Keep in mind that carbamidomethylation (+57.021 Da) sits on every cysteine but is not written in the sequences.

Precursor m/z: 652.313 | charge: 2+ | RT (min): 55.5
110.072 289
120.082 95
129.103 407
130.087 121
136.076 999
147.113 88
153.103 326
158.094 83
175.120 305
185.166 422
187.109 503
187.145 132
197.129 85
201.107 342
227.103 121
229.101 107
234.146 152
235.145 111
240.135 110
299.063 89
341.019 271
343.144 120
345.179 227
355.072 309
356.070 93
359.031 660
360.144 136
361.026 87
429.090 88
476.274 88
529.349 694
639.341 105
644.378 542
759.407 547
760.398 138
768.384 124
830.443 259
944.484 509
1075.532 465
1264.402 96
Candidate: MPMNAN[Deamidated]DLQLR
Est. probability: 99%
Could also be: -
PTMs: deamidation on N6 | Calculated monoisotopic mass: 1302.6060 Da | Source protein: Tyrosine-protein kinase BTK (BTK, Q06187) | Taxon: Homo sapiens | Observed mass: 1302.611 Da | Order not fixed by the main ion series: M1-P2, L8-L10
Fragment annotation: 529.349 y4, 759.407 y6, 644.378 y5, 944.484 y8, 1075.532 y9, 201.107 a2, 175.120 y1, 830.443 y7, 360.144 b3, 343.144 int(PMN), 229.101 b2, 158.094 y1-NH3

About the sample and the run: The sample material stems from Homo sapiens. The peptide ions were fragmented by HCD.